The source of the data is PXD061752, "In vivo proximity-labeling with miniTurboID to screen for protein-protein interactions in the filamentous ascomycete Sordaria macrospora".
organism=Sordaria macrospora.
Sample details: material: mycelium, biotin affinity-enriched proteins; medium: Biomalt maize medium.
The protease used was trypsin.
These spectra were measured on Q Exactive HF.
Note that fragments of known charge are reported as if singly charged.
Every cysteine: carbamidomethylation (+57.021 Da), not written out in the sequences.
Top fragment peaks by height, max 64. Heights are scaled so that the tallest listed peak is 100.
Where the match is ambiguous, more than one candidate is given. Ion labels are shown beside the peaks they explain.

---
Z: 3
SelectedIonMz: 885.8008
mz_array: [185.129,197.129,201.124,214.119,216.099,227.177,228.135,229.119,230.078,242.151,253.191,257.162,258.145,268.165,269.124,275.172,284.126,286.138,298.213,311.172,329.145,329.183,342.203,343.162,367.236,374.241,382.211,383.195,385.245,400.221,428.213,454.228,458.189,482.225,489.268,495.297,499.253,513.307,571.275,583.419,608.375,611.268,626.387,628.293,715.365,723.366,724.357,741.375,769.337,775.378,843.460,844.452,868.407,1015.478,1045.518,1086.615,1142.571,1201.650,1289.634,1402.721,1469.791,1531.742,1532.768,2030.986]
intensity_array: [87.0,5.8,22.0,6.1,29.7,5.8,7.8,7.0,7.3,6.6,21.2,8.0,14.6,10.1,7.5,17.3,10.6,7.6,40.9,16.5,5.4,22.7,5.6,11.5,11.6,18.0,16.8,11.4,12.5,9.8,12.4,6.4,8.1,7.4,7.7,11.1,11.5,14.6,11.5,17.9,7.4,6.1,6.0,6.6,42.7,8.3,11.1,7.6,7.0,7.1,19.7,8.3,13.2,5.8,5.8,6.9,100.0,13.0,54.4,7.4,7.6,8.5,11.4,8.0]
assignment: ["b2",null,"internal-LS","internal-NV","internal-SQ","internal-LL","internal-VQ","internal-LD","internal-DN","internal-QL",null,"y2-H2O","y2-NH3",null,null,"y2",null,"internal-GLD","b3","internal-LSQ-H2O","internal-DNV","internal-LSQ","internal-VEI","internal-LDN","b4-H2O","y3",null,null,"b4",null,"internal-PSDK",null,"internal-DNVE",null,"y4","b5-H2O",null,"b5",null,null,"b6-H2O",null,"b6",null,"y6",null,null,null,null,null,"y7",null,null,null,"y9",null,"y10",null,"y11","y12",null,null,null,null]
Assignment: ALLSQLGLDNVEIFPSDKPEDVQK, very high, 99%
Modifications: none
Formula: C118H191N29O40
Monoisotopic mass: 2654.3803 Da
Mass error: +0.1 ppm
Explained intensity: 70%
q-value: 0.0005
Protein's organism: Sordaria macrospora
Stretches of unproven order: A1-L2, G7-E12, S16-D17, P19-E20, Q23-K24